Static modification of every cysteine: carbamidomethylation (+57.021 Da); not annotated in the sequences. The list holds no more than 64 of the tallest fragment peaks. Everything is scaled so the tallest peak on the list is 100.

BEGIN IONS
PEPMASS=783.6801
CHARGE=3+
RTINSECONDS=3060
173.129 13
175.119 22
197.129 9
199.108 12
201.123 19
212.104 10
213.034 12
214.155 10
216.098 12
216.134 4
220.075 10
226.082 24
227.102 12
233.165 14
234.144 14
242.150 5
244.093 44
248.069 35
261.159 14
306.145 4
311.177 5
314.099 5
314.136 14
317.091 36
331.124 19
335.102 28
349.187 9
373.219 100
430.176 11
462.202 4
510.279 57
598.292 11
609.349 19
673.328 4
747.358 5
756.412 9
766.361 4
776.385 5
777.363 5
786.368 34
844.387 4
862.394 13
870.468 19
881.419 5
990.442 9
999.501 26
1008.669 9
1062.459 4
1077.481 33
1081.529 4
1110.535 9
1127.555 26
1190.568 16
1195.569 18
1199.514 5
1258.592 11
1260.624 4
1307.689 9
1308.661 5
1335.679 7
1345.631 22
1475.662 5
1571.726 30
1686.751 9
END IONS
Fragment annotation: 175.12 is y(1) +R, 373.22 is y(3) +PT, 510.28 is y(4) +H, 609.35 is y(5) +V, 756.41 is y(6) +F, 870.47 is y(7) +N, 999.50 is y(8) +E, 1127.56 is y(9) +Q, 1258.59 is y(10) +M, 1345.63 is y(11) +S, 673.33 is y(11)(2+), 1571.73 is y(13) +PE, 786.37 is y(13)(2+), 1686.75 is y(14) +D, 248.07 is b(2) +SC, 335.10 is b(3) +S, 1110.54 is y(9)-17, 777.36 is y(13)-18(2+), 317.09 is b(3)-18, 430.18 is b(4)-18, 220.08 is a(2), 173.13 is internal-SL-28, 199.11 is internal-PT, 201.12 is internal-SL, 216.10 is internal-SQ, 227.10 is internal-PE, 244.09 is internal-QD, 314.14 is internal-PES, 331.12 is internal-SQD
ID: SCSLSQDPESMQENFVHPTR
Confidence in the match: 0.99
Mods: only the fixed ones
Formula: C96H149N29O36S2
Calculated monoisotopic mass: 2348.0161 Da
Explained intensity: 68%
Bonds covered: 14 of 19
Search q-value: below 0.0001
Species: Dreissena polymorpha
Precursor neutral mass: 2348.018 Da

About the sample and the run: In terms of species, the sample is from Dreissena polymorpha. Digestion: trypsin. Instrument: Q Exactive.